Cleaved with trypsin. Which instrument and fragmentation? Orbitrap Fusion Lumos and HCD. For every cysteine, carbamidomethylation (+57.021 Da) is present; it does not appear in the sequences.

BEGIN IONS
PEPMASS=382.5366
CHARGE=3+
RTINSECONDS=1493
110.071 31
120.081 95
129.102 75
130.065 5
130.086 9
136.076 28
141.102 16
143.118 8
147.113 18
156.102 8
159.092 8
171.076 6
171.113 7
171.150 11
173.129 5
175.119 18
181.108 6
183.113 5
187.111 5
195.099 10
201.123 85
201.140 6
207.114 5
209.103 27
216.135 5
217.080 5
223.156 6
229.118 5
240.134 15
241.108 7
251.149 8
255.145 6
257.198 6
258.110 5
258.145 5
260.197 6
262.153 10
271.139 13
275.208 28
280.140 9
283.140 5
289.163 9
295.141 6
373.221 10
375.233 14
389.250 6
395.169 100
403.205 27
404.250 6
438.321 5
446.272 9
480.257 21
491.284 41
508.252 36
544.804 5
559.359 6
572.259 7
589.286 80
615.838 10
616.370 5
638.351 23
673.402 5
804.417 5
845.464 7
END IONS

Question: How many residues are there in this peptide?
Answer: Number of residues: 10.

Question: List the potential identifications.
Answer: HAADIFSEKK
Match confidence: near certain

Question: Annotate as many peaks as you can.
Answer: 110.071 = immonium H; 120.081 = immonium F; 129.102 = y1-H2O; 130.086 = y1-NH3; 147.113 = y1; 181.108 = a2; 209.103 = b2; 257.198 = y2-H2O; 258.110 = AAD internal; 275.208 = y2; 280.140 = b3; 395.169 = b4; 404.250 = y3; 480.257 = a5; 491.284 = y4; 508.252 = b5; 638.351 = y5

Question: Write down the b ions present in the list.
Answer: b2, b3, b4 and b5.

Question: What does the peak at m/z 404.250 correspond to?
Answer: m/z 404.250 is identified as y3, representing the last 3 residues (EKK), charge 1+.

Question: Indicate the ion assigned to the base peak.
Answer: The peak at m/z 395.169 belongs to b4, i.e. the first 4 residues (HAAD), charge 1+.

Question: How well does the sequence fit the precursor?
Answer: Theoretical m/z = 382.5365, thus error = +0.3 ppm.